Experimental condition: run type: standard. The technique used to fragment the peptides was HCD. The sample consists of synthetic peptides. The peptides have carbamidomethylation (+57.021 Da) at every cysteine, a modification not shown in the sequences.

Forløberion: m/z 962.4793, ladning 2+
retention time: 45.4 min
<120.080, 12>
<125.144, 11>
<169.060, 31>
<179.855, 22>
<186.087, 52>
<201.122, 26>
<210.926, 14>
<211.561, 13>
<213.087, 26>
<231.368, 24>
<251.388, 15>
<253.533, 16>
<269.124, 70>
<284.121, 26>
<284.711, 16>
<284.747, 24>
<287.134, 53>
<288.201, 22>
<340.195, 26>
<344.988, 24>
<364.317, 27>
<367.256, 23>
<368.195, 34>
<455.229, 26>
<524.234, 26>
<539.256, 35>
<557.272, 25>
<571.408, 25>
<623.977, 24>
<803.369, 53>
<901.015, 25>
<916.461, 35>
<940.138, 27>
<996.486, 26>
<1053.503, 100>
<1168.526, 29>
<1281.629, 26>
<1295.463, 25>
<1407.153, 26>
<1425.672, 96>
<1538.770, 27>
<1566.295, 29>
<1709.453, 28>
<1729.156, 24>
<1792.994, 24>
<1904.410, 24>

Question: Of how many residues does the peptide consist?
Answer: Residues: 18.

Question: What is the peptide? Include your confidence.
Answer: GQTVLGSIDHLYTGSGYR
Confidence: confident, 99%

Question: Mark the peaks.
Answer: [(169.060, "b2-NH3"), (186.087, "b2"), (201.122, "internal TV"), (269.124, "b3-H2O"), (287.134, "b3"), (368.195, "b4-H2O"), (539.256, "y5"), (803.369, "y7"), (916.461, "y8"), (1053.503, "y9"), (1168.526, "y10"), (1281.629, "y11"), (1425.672, "y13"), (1538.770, "y14")]

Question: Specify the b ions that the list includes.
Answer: b2 and b3.